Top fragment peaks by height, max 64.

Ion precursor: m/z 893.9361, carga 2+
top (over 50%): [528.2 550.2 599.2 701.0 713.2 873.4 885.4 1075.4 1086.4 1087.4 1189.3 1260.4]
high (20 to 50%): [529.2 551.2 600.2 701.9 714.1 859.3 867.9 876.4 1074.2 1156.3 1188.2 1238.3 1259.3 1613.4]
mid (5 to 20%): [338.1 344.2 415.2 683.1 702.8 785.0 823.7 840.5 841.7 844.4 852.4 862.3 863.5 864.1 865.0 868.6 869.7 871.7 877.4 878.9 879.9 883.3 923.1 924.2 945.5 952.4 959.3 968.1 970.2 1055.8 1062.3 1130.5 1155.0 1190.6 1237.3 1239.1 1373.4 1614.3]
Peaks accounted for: 338.1 [y2 +YR], 550.2 [y4 +PD], 701.0 [y5 +C[+47.9847]], 864.1 [y6 +Y], 1074.2 [y8 +PL], 1188.2 [y9 +N], 1259.3 [y10 +A], 415.2 [b2 +[+229.1629]-NA], 528.2 [b3 +L], 599.2 [b4 +A], 713.2 [b5 +N], 1086.4 [b8 +PLY], 1237.3 [b9 +C[+47.9847]], 683.1 [y5-H2O], 529.2 [b3 13C], 551.2 [y4 13C], 600.2 [b4 13C], 701.9 [y5 13C]
Shortlist:
1. [+229.1629]-NALANPLYC[+47.9847]PDYR 90%
Modified residues: a TMT 6/10/11-plex tag on the N-terminus and trioxidation on C9 | Chemical formula: C75[13C]4H120N19[15N]O25S | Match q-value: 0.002 | From protein: Cytochrome b-c1 complex subunit 2, mitochondrial (Uqcrc2, Q9DB77) | Residues: 184-196 | Residues the ladder does not order: N1-A2, P6-L7, P10-D11, Y12-R13

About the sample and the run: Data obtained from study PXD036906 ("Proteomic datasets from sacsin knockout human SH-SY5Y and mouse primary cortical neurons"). Organism of origin: Mus musculus. Peptides were produced with trypsin as the protease. The data were collected using CID fragmentation. Expect fragment mass errors of up to 0.5 m/z.